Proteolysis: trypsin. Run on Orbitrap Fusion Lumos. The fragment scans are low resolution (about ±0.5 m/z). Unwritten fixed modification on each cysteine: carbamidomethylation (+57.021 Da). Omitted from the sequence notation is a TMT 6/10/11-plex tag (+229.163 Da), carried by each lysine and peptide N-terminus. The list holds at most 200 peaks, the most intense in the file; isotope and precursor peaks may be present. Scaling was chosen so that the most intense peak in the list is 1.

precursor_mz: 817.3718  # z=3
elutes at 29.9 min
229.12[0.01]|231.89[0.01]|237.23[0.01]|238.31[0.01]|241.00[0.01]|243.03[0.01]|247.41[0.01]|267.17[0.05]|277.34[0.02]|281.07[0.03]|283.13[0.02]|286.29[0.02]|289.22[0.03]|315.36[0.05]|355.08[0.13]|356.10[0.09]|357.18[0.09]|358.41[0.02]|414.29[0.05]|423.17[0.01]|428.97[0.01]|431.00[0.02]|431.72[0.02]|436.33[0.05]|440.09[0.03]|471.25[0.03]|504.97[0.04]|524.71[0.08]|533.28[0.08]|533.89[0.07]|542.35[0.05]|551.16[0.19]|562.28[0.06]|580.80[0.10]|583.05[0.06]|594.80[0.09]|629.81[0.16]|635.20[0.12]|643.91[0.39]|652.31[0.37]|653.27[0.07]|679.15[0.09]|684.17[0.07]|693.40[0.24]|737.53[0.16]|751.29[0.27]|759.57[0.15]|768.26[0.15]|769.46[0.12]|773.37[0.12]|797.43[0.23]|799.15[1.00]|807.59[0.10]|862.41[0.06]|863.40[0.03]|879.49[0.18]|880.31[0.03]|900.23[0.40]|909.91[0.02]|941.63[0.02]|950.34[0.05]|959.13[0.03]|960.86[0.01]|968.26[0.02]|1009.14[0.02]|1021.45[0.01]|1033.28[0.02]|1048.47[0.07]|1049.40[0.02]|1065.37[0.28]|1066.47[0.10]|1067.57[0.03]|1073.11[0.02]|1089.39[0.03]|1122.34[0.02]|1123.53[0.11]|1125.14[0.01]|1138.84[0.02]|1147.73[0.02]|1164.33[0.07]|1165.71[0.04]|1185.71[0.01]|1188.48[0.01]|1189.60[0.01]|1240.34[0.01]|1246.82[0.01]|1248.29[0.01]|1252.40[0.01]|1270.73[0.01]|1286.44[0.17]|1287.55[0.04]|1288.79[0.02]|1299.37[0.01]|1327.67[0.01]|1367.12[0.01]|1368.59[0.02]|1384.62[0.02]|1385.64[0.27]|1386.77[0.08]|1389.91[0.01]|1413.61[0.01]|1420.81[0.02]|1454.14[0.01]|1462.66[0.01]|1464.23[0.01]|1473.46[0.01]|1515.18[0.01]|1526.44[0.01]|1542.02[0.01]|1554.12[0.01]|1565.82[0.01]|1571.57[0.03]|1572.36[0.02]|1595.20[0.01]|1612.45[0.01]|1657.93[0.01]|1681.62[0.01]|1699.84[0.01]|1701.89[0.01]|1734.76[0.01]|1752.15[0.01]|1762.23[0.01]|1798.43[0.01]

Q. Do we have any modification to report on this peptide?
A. Yes, as follows: phosphorylation on S5 and oxidation on M16.

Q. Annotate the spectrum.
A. 289.22 y2 +NR, 436.33 y3 +M(+15.99), 551.16 y4 +D, 652.31 y5 +T, 751.29 y6 +V, 879.49 y7 +Q, 1065.37 y8 +W, 583.05 y9++ +V, 1384.62 y11 +GY, 471.25 b2 +QI, 542.35 b3 +A, 1123.53 b8, 562.28 b8++, 1286.44 b9 +Y, 643.91 b9++, 1385.64 b10 +V, 1571.57 b11 +W, 900.23 b13++ +QV, 950.34 b14++ +T, 635.20 y5-NH3, 862.41 y7-NH3, 594.80 b9-H3PO4++, 737.53 b11-H3PO4++, 959.13 b15-H3PO4++, 1089.39 b17-H3PO4++, 533.28 y8++ or y4-H2O, 653.27 y5 13C, 863.40 y7-NH3 13C, 880.31 y7 13C, 1287.55 b9 13C, 1386.77 b10 13C

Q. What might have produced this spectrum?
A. QIANS(+79.97)QDGYVWQVTDM(+15.99)NR, 99%